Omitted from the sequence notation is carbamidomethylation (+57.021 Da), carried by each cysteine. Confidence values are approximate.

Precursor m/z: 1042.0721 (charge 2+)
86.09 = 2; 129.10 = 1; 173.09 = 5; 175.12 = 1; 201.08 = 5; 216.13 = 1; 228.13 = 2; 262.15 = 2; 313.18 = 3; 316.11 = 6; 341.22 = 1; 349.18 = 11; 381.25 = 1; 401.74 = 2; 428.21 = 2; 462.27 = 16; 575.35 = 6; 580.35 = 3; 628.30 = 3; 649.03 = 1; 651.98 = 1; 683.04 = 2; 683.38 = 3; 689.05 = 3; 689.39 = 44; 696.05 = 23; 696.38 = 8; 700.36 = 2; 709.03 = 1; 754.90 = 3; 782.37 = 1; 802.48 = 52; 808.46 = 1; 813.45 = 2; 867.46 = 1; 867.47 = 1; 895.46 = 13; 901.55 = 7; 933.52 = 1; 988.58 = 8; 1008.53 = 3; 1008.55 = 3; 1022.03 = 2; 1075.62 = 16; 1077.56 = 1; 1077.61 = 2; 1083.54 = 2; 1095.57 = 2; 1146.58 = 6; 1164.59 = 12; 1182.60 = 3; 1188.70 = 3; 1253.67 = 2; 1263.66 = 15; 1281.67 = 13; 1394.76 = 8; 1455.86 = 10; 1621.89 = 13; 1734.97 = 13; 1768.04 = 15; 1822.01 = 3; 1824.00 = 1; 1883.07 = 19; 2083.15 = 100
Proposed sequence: AEDPSKPGIISSVINLISSR
How sure: 0.99
Modified residues: none | Elemental formula: C90H155N25O31 | Calculated mass: 2082.1321 Da | Mass error: -1.2 ppm | Bonds covered: 15 of 19 | From protein: Amino acid-binding ACT domain protein (CPM_0303, A0A1N5SS79) | Position in protein: 105-124 | Taxon: Cuniculiplasma divulgatum | Measured neutral mass: 2082.130 Da
Explained peaks: 173.09: a2 | 175.12: y1 | 201.08: b2 | 262.15: y2 | 316.11: b3 | 349.18: y3 | 462.27: y4 | 575.35: y5 | 580.35: int(PSKPGI) | 628.30: b6 | 689.39: y6 | 754.90: b15(2+) | 782.37: b8 | 802.48: y7 | 867.46: a9 | 895.46: b9 | 901.55: y8 | 933.52: y18-17(2+) | 988.58: y9 | 1008.53: b10 | 1075.62: y10 | 1077.56: b11-18 | 1095.57: b11 | 1164.59: b12-18 | 1182.60: b12 | 1188.70: y11 | 1253.67: a13 | 1263.66: b13-18 | 1281.67: b13 | 1394.76: b14 | 1455.86: y14 | 1621.89: b16 | 1734.97: b17 | 1768.04: y17 | 1822.01: b18 | 1883.07: y18 | 2083.15: precursor

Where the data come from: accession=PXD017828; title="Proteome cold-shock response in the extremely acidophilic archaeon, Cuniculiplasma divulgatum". Sampled organism(s): Cuniculiplasma divulgatum. Sample details: strain: S5 (JCM 30642T); material: cells; medium: modified DSMZ medium 88. Proteins were digested with trypsin.